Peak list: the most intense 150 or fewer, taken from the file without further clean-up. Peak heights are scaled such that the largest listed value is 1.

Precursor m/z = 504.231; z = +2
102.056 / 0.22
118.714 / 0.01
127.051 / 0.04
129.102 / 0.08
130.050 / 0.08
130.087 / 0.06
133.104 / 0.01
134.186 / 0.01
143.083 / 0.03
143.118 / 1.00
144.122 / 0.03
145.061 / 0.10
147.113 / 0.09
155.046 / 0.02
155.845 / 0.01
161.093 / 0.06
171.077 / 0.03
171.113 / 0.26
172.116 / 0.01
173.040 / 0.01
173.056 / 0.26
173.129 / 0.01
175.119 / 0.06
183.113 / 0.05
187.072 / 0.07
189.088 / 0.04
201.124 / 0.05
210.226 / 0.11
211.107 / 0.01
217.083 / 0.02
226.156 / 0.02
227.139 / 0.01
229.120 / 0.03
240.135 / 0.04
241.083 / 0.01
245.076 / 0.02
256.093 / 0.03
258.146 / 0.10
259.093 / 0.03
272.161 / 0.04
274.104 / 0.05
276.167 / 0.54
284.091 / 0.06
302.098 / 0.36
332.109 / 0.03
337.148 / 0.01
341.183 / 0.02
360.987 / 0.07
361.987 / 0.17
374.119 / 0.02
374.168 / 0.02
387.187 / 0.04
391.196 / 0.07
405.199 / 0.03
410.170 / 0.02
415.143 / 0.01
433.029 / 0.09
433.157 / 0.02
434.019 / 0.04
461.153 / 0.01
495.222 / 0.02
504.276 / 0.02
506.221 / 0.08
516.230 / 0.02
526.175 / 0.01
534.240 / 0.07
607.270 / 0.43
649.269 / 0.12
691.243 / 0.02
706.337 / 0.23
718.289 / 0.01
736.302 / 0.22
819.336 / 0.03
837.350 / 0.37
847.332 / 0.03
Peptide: GLTSDEEEK, very strong, 99%
Molecular formula: C40H66N10O20; Calculated mass: 1006.4455 Da; Bond coverage: 6 of 8; Order not shown by the fragments: G1-L2
Annotation: 147.113 y1 +K; 405.199 y3 +EE; 534.240 y4 +E; 649.269 y5 +D; 736.302 y6 +S; 837.350 y7 +T; 171.113 b2 +GL; 272.161 b3 +T; 129.102 y1-H2O; 130.087 y1-NH3; 258.146 y2-H2O; 387.187 y3-H2O; 516.230 y4-H2O; 718.289 y6-H2O; 819.336 y7-H2O; 410.170 y7-H2O(2+); 341.183 b4-H2O; 143.118 a2; 495.222 parent-H2O(2+); 332.109 int SDE; 374.119 int DEE; 433.157 int TSDE; 461.153 int SDEE; 102.056 imm(E); 144.122 a2 13C; 172.116 b2 13C

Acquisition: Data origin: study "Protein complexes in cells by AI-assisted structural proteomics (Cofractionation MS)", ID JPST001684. Sample source (organism): Bacillus subtilis subsp. subtilis str. 168. Sample details: strain: 168. The enzyme used for digestion was trypsin. Instrument of acquisition: Q Exactive.